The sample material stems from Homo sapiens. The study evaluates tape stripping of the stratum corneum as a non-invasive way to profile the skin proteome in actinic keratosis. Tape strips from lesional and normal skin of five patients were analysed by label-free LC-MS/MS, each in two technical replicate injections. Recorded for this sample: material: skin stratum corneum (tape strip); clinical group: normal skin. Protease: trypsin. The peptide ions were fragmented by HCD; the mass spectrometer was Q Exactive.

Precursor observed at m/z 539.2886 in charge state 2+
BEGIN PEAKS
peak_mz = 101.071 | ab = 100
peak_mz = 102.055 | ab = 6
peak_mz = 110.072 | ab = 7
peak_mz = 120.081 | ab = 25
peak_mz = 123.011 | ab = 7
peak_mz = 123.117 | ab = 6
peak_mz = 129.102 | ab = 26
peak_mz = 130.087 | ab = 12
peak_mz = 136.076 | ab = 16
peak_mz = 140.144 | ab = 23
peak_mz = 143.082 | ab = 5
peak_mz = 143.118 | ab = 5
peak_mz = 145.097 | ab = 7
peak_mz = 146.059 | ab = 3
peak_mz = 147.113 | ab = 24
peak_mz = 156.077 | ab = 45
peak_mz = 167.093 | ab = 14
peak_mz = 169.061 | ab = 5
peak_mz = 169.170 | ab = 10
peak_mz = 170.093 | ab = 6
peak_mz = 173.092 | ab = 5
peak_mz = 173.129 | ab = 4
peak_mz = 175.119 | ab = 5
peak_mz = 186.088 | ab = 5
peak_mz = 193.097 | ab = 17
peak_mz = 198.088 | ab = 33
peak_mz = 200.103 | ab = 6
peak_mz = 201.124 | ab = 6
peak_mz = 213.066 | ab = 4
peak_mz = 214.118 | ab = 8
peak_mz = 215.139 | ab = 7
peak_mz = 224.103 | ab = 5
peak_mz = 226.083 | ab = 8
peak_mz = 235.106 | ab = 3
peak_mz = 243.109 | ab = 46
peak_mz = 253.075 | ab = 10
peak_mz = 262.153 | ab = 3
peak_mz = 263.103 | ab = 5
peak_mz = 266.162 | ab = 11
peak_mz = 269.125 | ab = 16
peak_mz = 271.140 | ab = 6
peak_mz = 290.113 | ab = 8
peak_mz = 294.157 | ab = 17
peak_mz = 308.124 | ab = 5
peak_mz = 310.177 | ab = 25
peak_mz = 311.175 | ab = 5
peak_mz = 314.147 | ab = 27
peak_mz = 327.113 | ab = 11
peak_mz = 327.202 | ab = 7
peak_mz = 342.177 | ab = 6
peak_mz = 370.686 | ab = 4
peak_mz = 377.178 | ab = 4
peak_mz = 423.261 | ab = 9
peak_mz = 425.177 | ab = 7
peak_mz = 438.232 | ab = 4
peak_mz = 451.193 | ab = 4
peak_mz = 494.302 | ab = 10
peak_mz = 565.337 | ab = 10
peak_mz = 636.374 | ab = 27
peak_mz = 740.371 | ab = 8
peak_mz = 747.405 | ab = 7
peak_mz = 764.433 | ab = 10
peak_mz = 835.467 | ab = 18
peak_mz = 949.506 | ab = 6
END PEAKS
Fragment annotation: 147.113 is y1 +K | 310.177 is y2 +Y | 423.261 is y3 +L | 494.302 is y4 +A | 565.337 is y5 +A | 636.374 is y6 +A | 764.433 is y7 +Q | 835.467 is y8 +A | 949.506 is y9 +N | 243.109 is b2 +[+57.0215]-AN | 314.147 is b3 +A | 129.102 is y1-H2O | 130.087 is y1-NH3 | 747.405 is y7-NH3 | 226.083 is b2-NH3 | 425.177 is b4-NH3 | 101.071 is a1 | 143.082 is int. AA | 186.088 is int. NA | 200.103 is int. AQ | 214.118 is int. AAA | 271.140 is int. AQA | 327.202 is int. AAAL | 342.177 is int. AQAA | 136.076 is imm. Y
Proposed peptide: [+57.0215]-ANAQAAALYK 75% or other 25%
Measured neutral mass: 1076.563 Da